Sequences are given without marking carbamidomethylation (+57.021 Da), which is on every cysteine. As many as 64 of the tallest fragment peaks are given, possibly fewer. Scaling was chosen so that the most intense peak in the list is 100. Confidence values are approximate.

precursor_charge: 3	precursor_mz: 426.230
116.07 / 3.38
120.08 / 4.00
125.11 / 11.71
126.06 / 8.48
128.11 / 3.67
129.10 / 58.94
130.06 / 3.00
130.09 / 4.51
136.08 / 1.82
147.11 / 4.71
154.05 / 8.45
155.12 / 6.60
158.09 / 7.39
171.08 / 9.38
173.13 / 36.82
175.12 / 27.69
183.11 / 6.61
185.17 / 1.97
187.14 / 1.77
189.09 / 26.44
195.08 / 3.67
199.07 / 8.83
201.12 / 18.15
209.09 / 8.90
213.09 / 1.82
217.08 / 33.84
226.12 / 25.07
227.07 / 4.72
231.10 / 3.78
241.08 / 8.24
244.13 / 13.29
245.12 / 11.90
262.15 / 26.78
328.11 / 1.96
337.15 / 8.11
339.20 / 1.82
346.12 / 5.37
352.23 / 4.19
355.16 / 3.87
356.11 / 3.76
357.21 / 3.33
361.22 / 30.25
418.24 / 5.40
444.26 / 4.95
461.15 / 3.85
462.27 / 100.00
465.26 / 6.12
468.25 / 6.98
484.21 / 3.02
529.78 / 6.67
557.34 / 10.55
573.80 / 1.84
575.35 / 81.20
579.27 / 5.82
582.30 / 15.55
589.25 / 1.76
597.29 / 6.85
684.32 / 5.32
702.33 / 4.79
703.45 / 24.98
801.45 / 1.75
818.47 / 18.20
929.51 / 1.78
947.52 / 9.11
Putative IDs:
1) LSEEDKLTVSR [very high]
Modifications: none
Formula: C53H93N15O21
Theoretical neutral mass: 1275.6670 Da
Share of listed intensity explained: 70%
Bonds covered: 10 of 10
Source protein: ATP synthase F(1) complex subunit beta, mitochondrial (ATP5F1B, P06576)
Order not fixed by the main ion series: none
Peak labels: 175.12 -> y1, 262.15 -> y2, 361.22 -> y3, 462.27 -> y4, 575.35 -> y5, 703.45 -> y6, 352.23 -> y6^2, 818.47 -> y7, 947.52 -> y8, 582.30 -> y10^2, 201.12 -> b2, 702.33 -> b6, 158.09 -> y1-NH3, 245.12 -> y2-NH3, 444.26 -> y4-H2O, 557.34 -> y5-H2O, 801.45 -> y7-NH3, 929.51 -> y8-H2O, 465.26 -> y8-H2O^2, 529.78 -> y9-H2O^2, 183.11 -> b2-H2O, 684.32 -> b6-H2O, 173.13 -> a2, 189.09 -> internal SE-CO, 199.07 -> internal SE-H2O, 217.08 -> internal SE, 244.13 -> internal DK, 328.11 -> internal SEE-H2O, 346.12 -> internal SEE, 357.21 -> internal DKL, 461.15 -> internal SEED

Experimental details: The sample material stems from Homo sapiens. Dissociation method: HCD.